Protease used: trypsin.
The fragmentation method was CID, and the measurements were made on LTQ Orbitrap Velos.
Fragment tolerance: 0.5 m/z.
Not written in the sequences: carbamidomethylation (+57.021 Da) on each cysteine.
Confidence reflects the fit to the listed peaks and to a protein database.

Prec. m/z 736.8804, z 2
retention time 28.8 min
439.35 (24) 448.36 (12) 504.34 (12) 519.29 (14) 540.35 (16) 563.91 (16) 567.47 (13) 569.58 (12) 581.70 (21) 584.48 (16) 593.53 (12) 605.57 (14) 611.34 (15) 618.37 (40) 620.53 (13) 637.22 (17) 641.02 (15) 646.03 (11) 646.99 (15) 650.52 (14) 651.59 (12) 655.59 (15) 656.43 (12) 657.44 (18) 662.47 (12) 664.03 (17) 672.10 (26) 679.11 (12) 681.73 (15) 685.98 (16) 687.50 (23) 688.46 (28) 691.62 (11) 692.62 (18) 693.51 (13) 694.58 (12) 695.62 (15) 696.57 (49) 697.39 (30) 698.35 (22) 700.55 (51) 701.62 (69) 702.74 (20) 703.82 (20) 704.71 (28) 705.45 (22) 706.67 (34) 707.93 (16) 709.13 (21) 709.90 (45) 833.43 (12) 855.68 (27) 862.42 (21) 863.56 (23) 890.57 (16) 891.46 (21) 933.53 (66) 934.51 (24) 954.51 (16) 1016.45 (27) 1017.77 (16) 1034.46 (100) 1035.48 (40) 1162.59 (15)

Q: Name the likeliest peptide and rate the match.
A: (-17.03)-QAKKTAEDVAETAK, very high

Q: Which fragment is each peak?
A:
448.36 y(4)+
519.29 y(5)+
618.37 y(6)+
862.42 y(8)+
933.53 y(9)+
1034.46 y(10)+
1162.59 y(11)+
646.03 y(12)++
439.35 b(4)+
540.35 b(5)+
611.34 b(6)+
954.51 b(9)+
934.51 y(9)+ iso1
1035.48 y(10)+ iso1

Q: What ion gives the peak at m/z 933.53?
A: m/z 933.53 = y(9)+; the last 9 residues (AEDVAETAK), charge 1+.

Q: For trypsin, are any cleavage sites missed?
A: Missed cleavages: 2; C-terminal to K3 and K4.

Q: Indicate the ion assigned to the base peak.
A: m/z 1034.46 is due to y(10)+, that is, the last 10 residues (TAEDVAETAK), charge 1+.